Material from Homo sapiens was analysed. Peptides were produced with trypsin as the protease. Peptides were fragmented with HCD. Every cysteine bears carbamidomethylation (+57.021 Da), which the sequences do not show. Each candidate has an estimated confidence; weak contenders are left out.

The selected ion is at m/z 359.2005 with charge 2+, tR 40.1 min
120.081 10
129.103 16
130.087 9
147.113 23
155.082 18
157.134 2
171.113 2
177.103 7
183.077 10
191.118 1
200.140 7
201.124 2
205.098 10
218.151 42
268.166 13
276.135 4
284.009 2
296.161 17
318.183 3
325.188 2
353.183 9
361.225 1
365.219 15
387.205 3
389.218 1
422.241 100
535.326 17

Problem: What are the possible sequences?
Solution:
* [-17.0265]-QALGFAK - almost certain, 99%

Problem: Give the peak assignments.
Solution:
imm. F 120.081
y1-H2O 129.103
y1-NH3 130.087
y1 147.113
a2 155.082
int LG 171.113
int GF-CO 177.103
b2 183.077
y2-H2O 200.140
y2-NH3 201.124
int GF 205.098
y2 218.151
y5++ 268.166
int GFA 276.135
b3 296.161
int LGF 318.183
a4 325.188
b4 353.183
y3 365.219
int ALGF 389.218
y4 422.241
y5 535.326

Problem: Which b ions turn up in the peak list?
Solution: b2, b3 and b4.

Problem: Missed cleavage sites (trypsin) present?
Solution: Missed sites: 0.